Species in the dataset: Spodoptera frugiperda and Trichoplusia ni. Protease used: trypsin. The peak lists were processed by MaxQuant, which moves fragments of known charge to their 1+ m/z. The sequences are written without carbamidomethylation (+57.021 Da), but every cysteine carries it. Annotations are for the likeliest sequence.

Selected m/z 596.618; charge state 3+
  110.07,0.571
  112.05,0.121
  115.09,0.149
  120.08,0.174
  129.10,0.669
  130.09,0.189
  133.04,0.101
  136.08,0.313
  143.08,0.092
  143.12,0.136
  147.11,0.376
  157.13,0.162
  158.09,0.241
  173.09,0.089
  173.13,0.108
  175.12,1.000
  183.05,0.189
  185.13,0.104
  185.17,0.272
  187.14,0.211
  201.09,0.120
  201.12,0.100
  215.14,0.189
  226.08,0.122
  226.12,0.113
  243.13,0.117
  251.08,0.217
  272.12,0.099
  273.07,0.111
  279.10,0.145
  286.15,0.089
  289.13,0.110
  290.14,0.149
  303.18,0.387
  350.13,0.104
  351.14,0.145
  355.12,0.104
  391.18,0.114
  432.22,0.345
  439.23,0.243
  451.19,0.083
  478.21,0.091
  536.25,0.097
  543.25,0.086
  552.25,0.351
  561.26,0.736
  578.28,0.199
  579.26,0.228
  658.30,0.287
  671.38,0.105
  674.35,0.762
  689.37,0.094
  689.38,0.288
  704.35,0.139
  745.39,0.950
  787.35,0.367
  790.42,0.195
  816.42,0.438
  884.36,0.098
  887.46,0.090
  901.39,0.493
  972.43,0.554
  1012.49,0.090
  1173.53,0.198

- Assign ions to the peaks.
  y1 +R (175.12); y2 +Q (303.18); y3 +E (432.22); y4 +E (561.26); y5 +L (674.35); y6 +A (745.39); y7 +A (816.42); y8 +A (887.46); b6 (658.30); b7 +E (787.35); b8 +N (901.39); b9 +A (972.43); y1-NH3 (158.09); y2-NH3 (286.15); y4-H2O (543.25); b8-NH3 (884.36); internal AA-CO (115.09); internal AA (143.08); internal AL-CO (157.13); internal AE-CO (173.09); internal AL (185.13); internal AE (201.09); internal LE-CO (215.14); internal LE (243.13)

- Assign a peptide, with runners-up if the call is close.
  KAEEEAENAAALEEQR
Match probability: 0.99

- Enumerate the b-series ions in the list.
  b6, b7, b8 and b9.

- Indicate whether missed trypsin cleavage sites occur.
  1 missed: after K1.

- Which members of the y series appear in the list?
  y1, y2, y3, y4, y5, y6, y7 and y8.